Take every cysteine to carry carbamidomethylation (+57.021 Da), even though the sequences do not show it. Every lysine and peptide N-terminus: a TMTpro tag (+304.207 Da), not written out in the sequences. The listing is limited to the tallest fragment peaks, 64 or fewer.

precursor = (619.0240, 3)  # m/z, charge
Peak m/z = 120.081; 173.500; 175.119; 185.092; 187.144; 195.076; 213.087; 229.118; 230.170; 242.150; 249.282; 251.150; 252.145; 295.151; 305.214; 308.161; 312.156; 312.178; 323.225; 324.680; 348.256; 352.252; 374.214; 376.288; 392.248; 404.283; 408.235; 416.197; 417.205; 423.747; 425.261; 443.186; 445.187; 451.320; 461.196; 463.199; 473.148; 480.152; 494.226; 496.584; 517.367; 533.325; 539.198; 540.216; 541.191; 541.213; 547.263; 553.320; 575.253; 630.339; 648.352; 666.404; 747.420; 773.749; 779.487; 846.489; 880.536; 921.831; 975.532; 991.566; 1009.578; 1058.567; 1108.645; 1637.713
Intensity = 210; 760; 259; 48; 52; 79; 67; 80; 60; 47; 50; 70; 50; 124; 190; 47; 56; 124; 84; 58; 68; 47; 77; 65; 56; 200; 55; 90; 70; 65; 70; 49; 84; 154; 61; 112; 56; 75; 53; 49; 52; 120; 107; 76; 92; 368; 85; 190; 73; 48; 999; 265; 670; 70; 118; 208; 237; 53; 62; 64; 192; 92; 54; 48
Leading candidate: VEDVVETLLQLHR [firm]
Modified residues: only the fixed ones; Calculated mass: 1854.0536 Da; Error: -1.8 ppm; Explained intensity: 55%; Cleavages seen: 12 of 12; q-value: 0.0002; Precursor neutral mass: 1854.050 Da; Order not fixed by the main ion series: none
Fragment annotation: 175.119 = y1 | 229.118 = internal VE | 242.150 = internal LQ | 251.150 = internal LH | 295.151 = y2-NH3 | 305.214 = intact tag | 312.178 = y2 | 376.288 = a1 | 404.283 = b1 | 408.235 = y3-NH3 | 425.261 = y3 | 533.325 = b2 | 553.320 = y4 | 630.339 = b3-H2O | 648.352 = b3 | 666.404 = y5 | 747.420 = b4 | 779.487 = y6 | 846.489 = b5 | 880.536 = y7 | 975.532 = b6 | 991.566 = y8-H2O | 1009.578 = y8 | 1058.567 = b7-H2O | 1108.645 = y9

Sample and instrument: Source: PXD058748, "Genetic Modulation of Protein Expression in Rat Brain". Sample organism: Rattus norvegicus. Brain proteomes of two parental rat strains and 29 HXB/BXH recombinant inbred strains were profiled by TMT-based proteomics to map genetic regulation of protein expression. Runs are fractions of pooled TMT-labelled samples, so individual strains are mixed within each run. Proteolysis was carried out with trypsin. Measured on Orbitrap Fusion (HCD).